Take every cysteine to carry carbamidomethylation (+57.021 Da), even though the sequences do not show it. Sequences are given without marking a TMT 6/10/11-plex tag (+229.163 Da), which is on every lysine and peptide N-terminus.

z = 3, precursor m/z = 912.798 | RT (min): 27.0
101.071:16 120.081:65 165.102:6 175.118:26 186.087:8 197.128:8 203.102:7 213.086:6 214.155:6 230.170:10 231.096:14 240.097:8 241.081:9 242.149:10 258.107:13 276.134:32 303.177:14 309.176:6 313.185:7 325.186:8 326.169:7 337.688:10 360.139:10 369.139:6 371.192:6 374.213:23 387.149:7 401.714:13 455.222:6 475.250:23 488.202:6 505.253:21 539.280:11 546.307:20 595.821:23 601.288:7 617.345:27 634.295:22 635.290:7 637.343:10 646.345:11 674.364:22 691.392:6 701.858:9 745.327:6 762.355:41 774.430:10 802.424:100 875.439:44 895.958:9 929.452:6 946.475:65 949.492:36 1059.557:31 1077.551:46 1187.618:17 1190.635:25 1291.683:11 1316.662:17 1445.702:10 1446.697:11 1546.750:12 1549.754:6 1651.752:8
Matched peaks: {"175.118": "y1", "303.177": "y2", "374.213": "y3", "505.253": "y4", "634.295": "y5", "762.355": "y6", "875.439": "y7", "946.475": "y8", "1059.557": "y9", "1187.618": "y10", "1316.662": "y11", "1445.702": "y12", "1546.750": "y13", "546.307": "b3", "617.345": "b4", "674.364": "b5", "802.424": "b6", "949.492": "b7", "1077.551": "b8", "1190.635": "b9", "1291.683": "b10", "1549.754": "b12", "745.327": "y6-NH3", "929.452": "y8-NH3", "774.430": "a6", "186.087": "int. NA", "203.102": "int. TE-CO", "213.086": "int. TE-H2O", "214.155": "int. QL-CO", "231.096": "int. TE", "240.097": "int. EQ-H2O", "242.149": "int. QL", "258.107": "int. EQ", "276.134": "int. QF", "313.185": "int. QLA", "360.139": "int. TEE", "369.139": "int. EEQ-H2O", "371.192": "int. EQL", "387.149": "int. EEQ", "101.071": "Imm-Q", "120.081": "Imm-F", "230.170": "whole tag", "1446.697": "y12 isotope"}
Putative peptide: TTNAGQFQLTEEQLAIQEMAQR (prob. 99%)
PTMs: only the fixed ones
Molecular formula: C113[13C]4H191N32[15N]O40S
Bond coverage: 19 of 21
Precursor neutral mass: 2735.372 Da
Order not shown by the fragments: T1-N3

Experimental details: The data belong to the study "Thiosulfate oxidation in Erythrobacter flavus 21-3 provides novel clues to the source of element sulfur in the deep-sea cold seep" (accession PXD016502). The sample originates from Qipengyuania flava. The study asks how the cold-seep bacterium Erythrobacter flavus 21-3, which lacks the Sox complex, oxidises thiosulfate and makes zero-valent sulfur. TMT proteomics compared cells grown in 2216E medium with or without 40 mM thiosulfate, harvested at 18 h and 36 h, in three biological replicates. Candidate genes were then tested with knockout mutants. Cells lysed in 8 M urea with sonication, reduced, alkylated and digested with trypsin; TMT labelled; high-pH reversed-phase fractionation into 18 fractions; nanoLC-MS/MS on a Q Exactive Plus with an EASY-nLC 1000. Sample conditions: strain: 21-3; genome: CP032228; material: cells; genotype: wild type; medium: 2216E marine broth in artificial seawater. The enzyme used for digestion was trypsin. Setup: Q Exactive Plus, HCD.